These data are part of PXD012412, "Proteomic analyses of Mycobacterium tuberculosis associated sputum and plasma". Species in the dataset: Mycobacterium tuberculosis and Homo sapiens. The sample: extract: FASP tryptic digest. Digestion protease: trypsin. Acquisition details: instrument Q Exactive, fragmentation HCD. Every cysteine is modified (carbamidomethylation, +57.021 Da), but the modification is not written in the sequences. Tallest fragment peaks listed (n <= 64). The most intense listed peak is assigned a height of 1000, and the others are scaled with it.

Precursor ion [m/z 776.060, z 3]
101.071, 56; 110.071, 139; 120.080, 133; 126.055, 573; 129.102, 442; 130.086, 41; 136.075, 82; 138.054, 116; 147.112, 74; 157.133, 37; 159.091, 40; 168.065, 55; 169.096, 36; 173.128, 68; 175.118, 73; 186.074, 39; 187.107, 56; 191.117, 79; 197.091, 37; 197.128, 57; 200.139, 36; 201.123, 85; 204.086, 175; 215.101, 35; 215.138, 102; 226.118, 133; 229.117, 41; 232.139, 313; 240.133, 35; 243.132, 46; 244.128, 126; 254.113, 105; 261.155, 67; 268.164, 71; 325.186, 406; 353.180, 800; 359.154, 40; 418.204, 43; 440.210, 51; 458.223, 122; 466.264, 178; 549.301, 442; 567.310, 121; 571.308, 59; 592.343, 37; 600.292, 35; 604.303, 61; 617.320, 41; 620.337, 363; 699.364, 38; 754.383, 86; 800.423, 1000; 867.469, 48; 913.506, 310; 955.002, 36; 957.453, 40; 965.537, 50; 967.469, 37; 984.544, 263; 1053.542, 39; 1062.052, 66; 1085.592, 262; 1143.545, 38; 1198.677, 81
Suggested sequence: no confident match